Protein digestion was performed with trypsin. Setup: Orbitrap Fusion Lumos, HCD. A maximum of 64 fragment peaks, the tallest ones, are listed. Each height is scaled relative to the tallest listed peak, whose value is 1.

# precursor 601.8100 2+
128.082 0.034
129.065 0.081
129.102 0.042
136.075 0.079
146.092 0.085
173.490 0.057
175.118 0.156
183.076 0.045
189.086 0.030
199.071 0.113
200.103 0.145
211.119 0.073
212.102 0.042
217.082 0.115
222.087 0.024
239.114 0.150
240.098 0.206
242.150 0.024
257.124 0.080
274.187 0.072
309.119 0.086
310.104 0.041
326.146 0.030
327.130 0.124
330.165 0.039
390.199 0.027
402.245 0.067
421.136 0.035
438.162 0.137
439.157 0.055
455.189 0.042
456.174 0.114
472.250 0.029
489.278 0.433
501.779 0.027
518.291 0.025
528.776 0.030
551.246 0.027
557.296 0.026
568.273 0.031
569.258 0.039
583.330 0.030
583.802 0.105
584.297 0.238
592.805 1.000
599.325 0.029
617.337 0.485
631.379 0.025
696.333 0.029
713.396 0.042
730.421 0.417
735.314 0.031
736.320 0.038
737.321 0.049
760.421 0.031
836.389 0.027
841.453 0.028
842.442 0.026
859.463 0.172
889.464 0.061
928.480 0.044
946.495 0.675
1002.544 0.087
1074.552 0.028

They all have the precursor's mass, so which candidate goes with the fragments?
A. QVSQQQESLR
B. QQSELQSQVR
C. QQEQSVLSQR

QQSELQSQVR, labeled B. b and y ion matches: 2 for A, 10 for B and 4 for C.

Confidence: firm, 99%
Peak annotations: 175.118: y1 | 189.086: internal SE-CO | 199.071: internal SE-H2O | 217.082: internal SE | 239.114: b2-H2O | 240.098: b2-NH3 | 242.150: internal LQ | 257.124: b2 | 274.187: y2 | 326.146: b3-H2O | 327.130: b3-NH3 | 330.165: internal SEL | 402.245: y3 | 455.189: b4-H2O | 456.174: b4-NH3 | 472.250: y4-NH3 | 489.278: y4 | 528.776: y9-H2O++ | 568.273: b5-H2O | 569.258: b5-NH3 | 592.805: p-H2O++ | 599.325: y5-H2O | 617.337: y5 | 696.333: b6-H2O | 713.396: y6-NH3 | 730.421: y6 | 841.453: y7-H2O | 842.442: y7-NH3 | 859.463: y7 | 928.480: y8-H2O | 946.495: y8 | 1074.552: y9